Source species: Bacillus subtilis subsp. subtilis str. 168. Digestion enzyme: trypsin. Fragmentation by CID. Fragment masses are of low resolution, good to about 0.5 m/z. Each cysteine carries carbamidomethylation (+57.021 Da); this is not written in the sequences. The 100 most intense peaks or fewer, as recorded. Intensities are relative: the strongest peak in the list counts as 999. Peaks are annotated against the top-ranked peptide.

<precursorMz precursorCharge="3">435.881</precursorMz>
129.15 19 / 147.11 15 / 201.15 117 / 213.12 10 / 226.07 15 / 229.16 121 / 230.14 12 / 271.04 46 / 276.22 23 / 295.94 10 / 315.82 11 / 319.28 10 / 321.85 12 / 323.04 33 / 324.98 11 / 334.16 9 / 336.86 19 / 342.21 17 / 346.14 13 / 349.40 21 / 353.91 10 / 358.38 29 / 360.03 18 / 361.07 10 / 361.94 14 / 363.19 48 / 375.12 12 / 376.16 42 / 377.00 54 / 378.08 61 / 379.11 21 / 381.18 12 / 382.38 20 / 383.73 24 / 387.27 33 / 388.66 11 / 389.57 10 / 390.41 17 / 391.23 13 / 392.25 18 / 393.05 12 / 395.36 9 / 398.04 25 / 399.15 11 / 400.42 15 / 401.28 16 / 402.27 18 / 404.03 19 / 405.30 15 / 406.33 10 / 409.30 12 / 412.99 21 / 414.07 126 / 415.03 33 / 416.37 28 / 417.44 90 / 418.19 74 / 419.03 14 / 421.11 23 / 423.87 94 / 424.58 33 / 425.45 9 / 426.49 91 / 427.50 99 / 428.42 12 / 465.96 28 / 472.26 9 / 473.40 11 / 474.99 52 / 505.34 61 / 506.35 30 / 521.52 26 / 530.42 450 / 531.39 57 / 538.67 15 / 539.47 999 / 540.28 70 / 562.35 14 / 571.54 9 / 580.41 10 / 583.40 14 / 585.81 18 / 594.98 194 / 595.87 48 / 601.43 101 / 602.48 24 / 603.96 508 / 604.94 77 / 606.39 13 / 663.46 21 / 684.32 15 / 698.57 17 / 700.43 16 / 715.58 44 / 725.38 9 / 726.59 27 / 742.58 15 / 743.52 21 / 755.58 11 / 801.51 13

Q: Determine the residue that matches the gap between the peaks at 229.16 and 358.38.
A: The residue mass of glutamate (E) is 129.04, which matches the gap of 129.22.

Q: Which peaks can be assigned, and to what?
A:
- y2, 276.22
- y3, 363.19
- y5, 505.34
- y7, 663.46
- y9 2+, 474.99
- y10 2+, 539.47
- y11 2+, 603.96
- b2, 229.16
- b3, 358.38
- y10-H2O 2+, 530.42
- y11-H2O 2+, 594.98
- a2, 201.15

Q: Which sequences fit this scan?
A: VEEREGTAASEK - 0.99

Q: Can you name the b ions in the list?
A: b2 and b3.

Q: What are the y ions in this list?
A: y2, y3, y5, y7, y9, y10 and y11.